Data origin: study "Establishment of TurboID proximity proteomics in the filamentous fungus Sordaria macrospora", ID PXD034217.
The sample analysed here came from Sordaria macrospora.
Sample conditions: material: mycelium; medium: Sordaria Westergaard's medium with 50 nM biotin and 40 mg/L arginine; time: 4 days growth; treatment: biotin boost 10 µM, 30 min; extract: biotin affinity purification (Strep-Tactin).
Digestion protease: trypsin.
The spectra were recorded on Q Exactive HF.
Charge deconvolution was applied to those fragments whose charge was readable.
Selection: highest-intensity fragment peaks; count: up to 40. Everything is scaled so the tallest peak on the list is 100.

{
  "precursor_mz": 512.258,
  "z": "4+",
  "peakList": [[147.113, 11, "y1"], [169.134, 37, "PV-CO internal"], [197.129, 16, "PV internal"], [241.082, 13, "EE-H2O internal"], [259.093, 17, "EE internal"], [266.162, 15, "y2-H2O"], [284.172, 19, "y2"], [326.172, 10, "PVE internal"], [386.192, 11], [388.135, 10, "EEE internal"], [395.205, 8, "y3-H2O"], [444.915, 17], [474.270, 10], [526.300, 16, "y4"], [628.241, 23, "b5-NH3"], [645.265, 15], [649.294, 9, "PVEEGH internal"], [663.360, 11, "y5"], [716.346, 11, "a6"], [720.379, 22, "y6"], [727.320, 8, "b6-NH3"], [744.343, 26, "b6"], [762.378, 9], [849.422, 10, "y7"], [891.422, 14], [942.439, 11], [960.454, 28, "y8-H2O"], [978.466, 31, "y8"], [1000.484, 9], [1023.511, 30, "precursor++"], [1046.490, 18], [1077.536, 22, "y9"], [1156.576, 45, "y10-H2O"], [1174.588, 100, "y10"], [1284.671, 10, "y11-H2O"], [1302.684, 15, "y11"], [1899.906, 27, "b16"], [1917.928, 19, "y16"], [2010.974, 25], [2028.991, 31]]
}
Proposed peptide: KEEEEVKPVEEGHLEHK, 99%
PTMs: none | Calculated monoisotopic mass: 2045.0065 Da | Backbone bonds with an ion: 11 of 16 | Source protein: PH domain-containing protein (SMACR_00211, A0A8S9A1B3) | Neutral mass: 2045.003 Da | Order not shown by the fragments: E2-V6, L14-E15